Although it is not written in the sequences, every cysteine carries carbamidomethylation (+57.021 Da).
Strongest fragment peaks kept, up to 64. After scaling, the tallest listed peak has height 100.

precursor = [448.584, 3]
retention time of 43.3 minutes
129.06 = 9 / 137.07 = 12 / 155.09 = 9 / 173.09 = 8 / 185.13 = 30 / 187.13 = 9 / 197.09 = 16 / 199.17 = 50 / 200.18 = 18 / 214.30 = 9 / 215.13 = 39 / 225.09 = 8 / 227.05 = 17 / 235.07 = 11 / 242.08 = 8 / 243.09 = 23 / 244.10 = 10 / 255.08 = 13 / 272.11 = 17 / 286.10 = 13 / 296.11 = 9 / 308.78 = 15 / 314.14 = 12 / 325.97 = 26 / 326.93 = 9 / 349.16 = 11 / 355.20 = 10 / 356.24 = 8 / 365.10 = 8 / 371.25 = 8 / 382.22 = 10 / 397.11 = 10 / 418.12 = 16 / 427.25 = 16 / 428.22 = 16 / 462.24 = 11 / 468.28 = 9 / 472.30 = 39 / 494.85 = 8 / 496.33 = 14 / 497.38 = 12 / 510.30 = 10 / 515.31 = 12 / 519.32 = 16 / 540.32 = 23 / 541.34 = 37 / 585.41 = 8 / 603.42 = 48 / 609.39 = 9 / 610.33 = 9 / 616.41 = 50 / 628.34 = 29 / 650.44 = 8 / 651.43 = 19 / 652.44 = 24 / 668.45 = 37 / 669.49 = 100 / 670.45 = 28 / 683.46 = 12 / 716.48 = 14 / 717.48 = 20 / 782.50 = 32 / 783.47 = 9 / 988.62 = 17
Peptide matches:
- IELGDVTPHNIK[Label:13C(6)15N(2)]	high
Explained intensity: 22%; Bond coverage: 7 of 11; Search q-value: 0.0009; Order not fixed by the main ion series: I1-E2, G4-V6, N10-I11
Ions assigned: y(1) +K[Label:13C(6)15N(2)] (155.09), y(3) +NI (382.22), y(4) +H (519.32), y(5) +P (616.41), y(5)++ (308.78), y(6) +T (717.48), y(9) +GDV (988.62), y(9)++ (494.85), b(2) +IE (243.09), b(6)++ (314.14), y(1)-H2O (137.07), b(2)-H2O (225.09), b(5)-H2O (510.30), b(6)-H2O (609.39), a(2) (215.13)

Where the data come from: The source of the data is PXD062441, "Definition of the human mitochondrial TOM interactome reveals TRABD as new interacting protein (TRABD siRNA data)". This sample is of Homo sapiens origin. Conditions of this sample: strain: HEK293 Flp-In T-REx; material: whole cell lysate; medium: SILAC DMEM high glucose with 10% dialyzed FBS; time: 72 h after siRNA transfection; silac mix: TRABD siRNA versus non-targeting siRNA. Digest: trypsin. Acquisition details: instrument Orbitrap Ascend, fragmentation HCD. Fragment tolerance: 0.5 m/z.